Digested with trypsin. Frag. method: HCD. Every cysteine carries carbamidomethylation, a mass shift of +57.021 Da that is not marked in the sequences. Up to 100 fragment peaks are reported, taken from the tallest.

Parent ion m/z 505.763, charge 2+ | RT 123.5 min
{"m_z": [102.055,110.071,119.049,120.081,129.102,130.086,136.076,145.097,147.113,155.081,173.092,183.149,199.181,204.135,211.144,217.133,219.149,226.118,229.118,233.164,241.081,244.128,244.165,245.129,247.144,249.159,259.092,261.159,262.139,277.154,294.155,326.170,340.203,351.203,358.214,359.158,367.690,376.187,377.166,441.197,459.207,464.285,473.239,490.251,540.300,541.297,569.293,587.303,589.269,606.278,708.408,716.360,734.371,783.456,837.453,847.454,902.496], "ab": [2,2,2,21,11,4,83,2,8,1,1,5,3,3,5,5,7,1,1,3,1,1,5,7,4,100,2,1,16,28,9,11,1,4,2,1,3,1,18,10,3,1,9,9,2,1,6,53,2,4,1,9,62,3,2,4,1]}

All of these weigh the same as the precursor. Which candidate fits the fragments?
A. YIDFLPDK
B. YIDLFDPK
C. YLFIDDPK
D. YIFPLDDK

D, sequence YIFPLDDK.

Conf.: 99%
Identified fragments: y1 147.113 | y2 262.139 | y3 377.166 | y4 490.251 | y5 587.303 | y5^2+ 294.155 | y6 734.371 | y6^2+ 367.690 | y7 847.454 | b2 277.154 | y1-H2O 129.102 | y1-NH3 130.086 | y2-H2O 244.128 | y3-H2O 359.158 | y5-H2O 569.293 | y6-H2O 716.360 | a2 249.159 | PL-CO internal 183.149 | PL internal 211.144 | FP-CO internal 217.133 | LD internal 229.118 | IF-CO internal 233.164 | FP internal 245.129 | IF internal 261.159 | PLD internal 326.170 | IFP internal 358.214 | PLDD internal 441.197 | FPLD internal 473.239 | immonium F 120.081 | immonium Y 136.076